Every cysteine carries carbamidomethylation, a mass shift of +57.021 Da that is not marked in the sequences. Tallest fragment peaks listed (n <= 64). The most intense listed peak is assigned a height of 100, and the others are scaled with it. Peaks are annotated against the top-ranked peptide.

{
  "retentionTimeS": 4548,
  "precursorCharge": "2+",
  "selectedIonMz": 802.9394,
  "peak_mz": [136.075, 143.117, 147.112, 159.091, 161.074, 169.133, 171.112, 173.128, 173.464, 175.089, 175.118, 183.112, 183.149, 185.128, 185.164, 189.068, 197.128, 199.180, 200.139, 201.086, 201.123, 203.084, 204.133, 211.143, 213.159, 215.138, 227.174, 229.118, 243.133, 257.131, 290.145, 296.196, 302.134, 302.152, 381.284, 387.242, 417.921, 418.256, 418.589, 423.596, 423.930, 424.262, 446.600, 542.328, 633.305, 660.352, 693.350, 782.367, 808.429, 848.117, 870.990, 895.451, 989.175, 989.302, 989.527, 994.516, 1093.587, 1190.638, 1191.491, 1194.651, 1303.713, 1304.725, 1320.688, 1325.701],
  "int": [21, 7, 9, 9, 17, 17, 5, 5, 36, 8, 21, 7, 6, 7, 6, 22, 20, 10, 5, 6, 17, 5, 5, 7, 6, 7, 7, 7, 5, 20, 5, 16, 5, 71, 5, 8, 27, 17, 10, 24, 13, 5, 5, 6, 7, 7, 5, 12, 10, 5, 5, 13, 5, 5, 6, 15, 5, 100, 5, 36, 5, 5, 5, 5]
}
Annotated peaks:
- y1+, 175.118
- y2+, 290.145
- y6+, 782.367
- y7+, 895.451
- y8+, 994.516
- y9+, 1093.587
- y10+, 1190.638
- y11+, 1303.713
- b2+, 189.068
- b3+, 302.152
- a2+, 161.074
- int PVV, 296.196
- immonium Y, 136.075
- y11+ isotope, 1304.725
ID: GMIIPVVITVYEDR
Confidence in the match: fair, 75%
Other contenders: GMLIPVVITVYEDR (speculative, 25%)
I/L variants: identical fragment masses.

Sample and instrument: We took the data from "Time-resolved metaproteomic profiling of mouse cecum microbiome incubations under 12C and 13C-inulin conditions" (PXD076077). The proteins underwent trypsin digestion. Measured on Orbitrap Fusion (HCD).